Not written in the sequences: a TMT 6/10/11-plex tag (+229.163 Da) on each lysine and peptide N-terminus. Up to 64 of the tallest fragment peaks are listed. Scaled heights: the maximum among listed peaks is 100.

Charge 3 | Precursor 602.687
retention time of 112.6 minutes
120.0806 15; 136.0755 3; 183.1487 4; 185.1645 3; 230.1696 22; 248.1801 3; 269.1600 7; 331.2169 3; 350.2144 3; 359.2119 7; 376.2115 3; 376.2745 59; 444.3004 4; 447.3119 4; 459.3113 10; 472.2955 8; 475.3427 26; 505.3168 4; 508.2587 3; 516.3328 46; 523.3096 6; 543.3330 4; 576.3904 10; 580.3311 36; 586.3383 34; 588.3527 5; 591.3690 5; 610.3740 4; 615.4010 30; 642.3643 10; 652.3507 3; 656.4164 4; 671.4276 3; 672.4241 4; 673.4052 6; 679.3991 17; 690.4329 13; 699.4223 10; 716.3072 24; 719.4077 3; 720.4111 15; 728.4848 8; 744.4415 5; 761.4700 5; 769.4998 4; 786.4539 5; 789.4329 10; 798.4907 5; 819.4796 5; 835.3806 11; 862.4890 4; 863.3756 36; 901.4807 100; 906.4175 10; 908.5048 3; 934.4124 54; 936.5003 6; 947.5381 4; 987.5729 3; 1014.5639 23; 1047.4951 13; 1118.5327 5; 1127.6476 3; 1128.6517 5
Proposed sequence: ELNLSDIIVGM[Oxidation]K (prob. 99%)
Chemical formula: C74[13C]8H142N16[15N]2O24S
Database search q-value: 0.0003
Source protein: Small ribosomal subunit protein mS31 (mRpS31, Q95S88)
Order taken from the database: none
Interpreted peaks:
230.1696  cleaved tag
331.2169  a1
359.2119  b1
376.2745  y1
444.3004  a2
459.3113  y2-CH4SO
472.2955  b2
516.3328  y3-CH4SO
523.3096  y2
580.3311  y3
586.3383  b3
615.4010  y4-CH4SO
671.4276  a4
679.3991  y4
699.4223  b4
728.4848  y5-CH4SO
786.4539  b5
901.4807  b6
1014.5639  b7
1127.6476  b8
1128.6517  b8 M+1
Probable second peptide in the scan: TLFEVQPLM[Oxidation]EK, charge 3, m/z 603.68; its peaks: y2 505.3168, b3 591.3690, y3 652.3507, b4 720.4111, b5 819.4796, y5 862.4890, b6 947.5381

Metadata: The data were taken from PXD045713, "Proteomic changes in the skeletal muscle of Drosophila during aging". Source species: Drosophila melanogaster. Experimental condition: run type: fraction series; strain: w1118; material: thorax (skeletal muscle), male; mixed conditions: age 1 week and 8 weeks; fraction: 3. The sample was digested using trypsin. The spectra come from Orbitrap Fusion, and fragmentation was by HCD.